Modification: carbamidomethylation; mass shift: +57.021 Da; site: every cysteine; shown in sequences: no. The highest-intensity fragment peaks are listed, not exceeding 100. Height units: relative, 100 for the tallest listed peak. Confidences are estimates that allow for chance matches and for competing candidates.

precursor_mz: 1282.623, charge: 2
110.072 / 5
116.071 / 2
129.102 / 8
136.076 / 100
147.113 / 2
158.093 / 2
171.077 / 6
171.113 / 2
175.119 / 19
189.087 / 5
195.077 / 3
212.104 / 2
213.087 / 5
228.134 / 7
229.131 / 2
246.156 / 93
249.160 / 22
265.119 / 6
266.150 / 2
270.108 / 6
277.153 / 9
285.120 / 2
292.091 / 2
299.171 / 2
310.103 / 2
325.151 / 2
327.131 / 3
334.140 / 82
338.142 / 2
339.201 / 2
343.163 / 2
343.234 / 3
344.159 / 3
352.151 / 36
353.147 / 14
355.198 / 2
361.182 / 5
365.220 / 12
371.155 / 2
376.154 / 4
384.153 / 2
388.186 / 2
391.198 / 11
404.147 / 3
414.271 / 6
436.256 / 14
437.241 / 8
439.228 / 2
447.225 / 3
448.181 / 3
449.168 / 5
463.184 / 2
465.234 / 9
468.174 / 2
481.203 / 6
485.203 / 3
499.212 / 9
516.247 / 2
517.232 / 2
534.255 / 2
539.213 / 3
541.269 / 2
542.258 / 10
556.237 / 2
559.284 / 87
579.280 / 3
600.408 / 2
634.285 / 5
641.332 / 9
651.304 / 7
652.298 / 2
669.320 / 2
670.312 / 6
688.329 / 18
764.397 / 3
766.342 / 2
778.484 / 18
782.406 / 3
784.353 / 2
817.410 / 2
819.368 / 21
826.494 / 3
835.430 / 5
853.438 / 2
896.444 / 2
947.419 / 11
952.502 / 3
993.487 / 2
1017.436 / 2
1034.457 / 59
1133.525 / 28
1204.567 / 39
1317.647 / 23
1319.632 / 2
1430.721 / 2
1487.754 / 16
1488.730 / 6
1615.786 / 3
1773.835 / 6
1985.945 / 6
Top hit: STYINPDGTQGLLAVSQMEPTDAR
Confidence: very high, 99%
Explained intensity: 79%
Bonds covered: 17 of 23
Source protein: Aminopeptidase (NCU09228, Q7S394)
Measured neutral mass: 2563.231 Da
Ion assignments: Imm-Y (136.076); y2 (246.156); y5 (559.284); b3-18 (334.140); y9 (1034.457); y11 (1204.567); b3 (352.151); y10 (1133.525); y12 (1317.647); YI-28 internal (249.160); y7 (819.368); y1 (175.119); y6 (688.329); y14 (1487.754); YIN internal (391.198); y8 (947.419); y5-17 (542.258); b4 (465.234); PDGTQ internal (499.212); YI internal (277.153); a4 (437.241); IN internal (228.134); PDG internal (270.108); b2-18 (171.077); TY internal (265.119); y6-18 (670.312); y19 (1985.945); b2 (189.087); y3 (361.182); PD internal (213.087); b4-18 (447.225); y3-17 (344.159); b5 (579.280); NPD internal (327.131); NP internal (212.104); y13 (1430.721); PDGT internal (371.155); y9-17 (1017.436); NPDG internal (384.153); y2-17 (229.131); y1-17 (158.093); PDGTQG internal (556.237); y19^2 (993.487); y5-18 (541.269); QGL internal (299.171); GL internal (171.113)

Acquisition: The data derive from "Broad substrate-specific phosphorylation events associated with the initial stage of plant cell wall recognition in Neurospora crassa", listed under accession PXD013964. In terms of species, the sample is from Neurospora crassa. Experimental condition: strain: FGSC 2489; genotype: wild type; medium: Vogel's salts, pre-grown on 2% sucrose; treatment: D-galacturonic acid + L-rhamnose; dose: 1 mM each; time: 2 minute. The digestion used trypsin. Instrument of acquisition: Q Exactive.